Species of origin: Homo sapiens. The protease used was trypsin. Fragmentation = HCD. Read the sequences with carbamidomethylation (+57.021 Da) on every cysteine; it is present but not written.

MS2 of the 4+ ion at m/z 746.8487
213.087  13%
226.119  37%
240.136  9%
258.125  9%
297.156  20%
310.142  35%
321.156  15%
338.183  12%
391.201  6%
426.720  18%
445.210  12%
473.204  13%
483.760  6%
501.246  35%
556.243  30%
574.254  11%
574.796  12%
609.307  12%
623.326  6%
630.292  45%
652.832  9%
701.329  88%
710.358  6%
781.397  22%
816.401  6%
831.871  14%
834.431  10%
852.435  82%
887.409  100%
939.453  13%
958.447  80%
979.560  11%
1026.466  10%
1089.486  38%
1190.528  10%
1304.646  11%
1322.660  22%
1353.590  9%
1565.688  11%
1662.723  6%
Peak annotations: y2 +YR = 338.183 | y3 +Y = 501.246 | y4 +E = 630.292 | y5 +A = 701.329 | y6 +W = 887.409 | y7 +A = 958.447 | y8 +M = 1089.486 | y9 +T = 1190.528 | y10 +Y = 1353.590 | y12 +PD = 1565.688 | y13 +P = 1662.723 | y13(2+) = 831.871 | b6 = 623.326 | b7 +S = 710.358 | b8 +A = 781.397 | b8(2+) = 391.201 | b9 +A = 852.435 | b9(2+) = 426.720 | b12(2+) +PQA = 574.796 | b14 +SS = 1322.660 | b17(2+) +PPD = 816.401 | y2-17 = 321.156 | b2-17 = 240.136 | b9-18 = 834.431 | b13-18(2+) = 609.307 | b14-18 = 1304.646 | b14-18(2+) = 652.832 | b19-18(2+) = 939.453 | internal PD = 213.087 | internal PQ = 226.119 | internal AW = 258.125 | internal APQ = 297.156 | internal PPD = 310.142 | internal PPDY = 473.204 | internal PPDYT = 574.254
Top hit: KQSHAASAAPQASSPPDYTMAWAEYYR (prob. 99%)
Modifications: none | Elemental formula: C132H190N36O42S | Theoretical neutral mass: 2983.3559 Da | Mass error: +3.3 ppm | Explained intensity: 93% | Bond coverage: 16 of 26 | Protein: Far upstream element-binding protein 3 (FUBP3, Q96I24) | Species: Homo sapiens | Neutral mass: 2983.366 Da